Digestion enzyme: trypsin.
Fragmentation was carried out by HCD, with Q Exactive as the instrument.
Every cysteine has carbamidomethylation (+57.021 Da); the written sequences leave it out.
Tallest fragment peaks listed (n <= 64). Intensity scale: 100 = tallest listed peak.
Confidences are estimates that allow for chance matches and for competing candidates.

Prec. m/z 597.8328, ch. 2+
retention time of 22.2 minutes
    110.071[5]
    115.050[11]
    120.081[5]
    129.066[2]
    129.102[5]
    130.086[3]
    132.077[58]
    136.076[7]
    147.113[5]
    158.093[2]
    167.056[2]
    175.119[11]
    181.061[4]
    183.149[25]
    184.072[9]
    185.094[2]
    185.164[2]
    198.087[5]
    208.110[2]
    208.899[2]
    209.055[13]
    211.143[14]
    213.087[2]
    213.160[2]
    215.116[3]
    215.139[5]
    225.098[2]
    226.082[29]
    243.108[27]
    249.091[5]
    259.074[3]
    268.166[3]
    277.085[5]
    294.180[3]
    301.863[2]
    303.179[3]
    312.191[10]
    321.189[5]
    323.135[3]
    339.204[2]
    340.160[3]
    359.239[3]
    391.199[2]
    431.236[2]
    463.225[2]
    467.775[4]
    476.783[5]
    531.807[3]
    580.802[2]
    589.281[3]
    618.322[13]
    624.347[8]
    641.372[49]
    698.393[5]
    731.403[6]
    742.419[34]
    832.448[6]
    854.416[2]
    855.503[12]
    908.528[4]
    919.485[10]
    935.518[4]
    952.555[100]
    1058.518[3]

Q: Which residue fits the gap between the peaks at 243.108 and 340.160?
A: The spacing comes out at 97.052. That corresponds to proline (P), residue mass 97.053.

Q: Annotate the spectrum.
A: 175.119 is y1 +R, 303.179 is y2 +Q, 431.236 is y3 +Q, 641.372 is y5 +PL, 321.189 is y5++, 742.419 is y6 +T, 855.503 is y7 +I, 952.555 is y8 +P, 476.783 is y8++, 243.108 is b2 +NQ, 340.160 is b3 +P, 158.093 is y1-NH3, 624.347 is y5-NH3, 467.775 is y8-H2O++, 531.807 is y9-H2O++, 225.098 is b2-H2O, 226.082 is b2-NH3, 323.135 is b3-NH3, 215.116 is a2, 183.149 is PI-CO internal, 211.143 is PI internal, 215.139 is IT internal, 294.180 is PIT-H2O internal, 312.191 is PIT internal, 339.204 is QPI internal

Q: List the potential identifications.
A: NQPITPLQQR
Probability: 99%

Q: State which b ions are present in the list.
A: b2 and b3.

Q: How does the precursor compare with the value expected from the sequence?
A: Compared with the calculated m/z (597.8331), the error amounts to -0.5 ppm.

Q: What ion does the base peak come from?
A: m/z 952.555 corresponds to y8, i.e. the last 8 residues (PITPLQQR), charge 1+.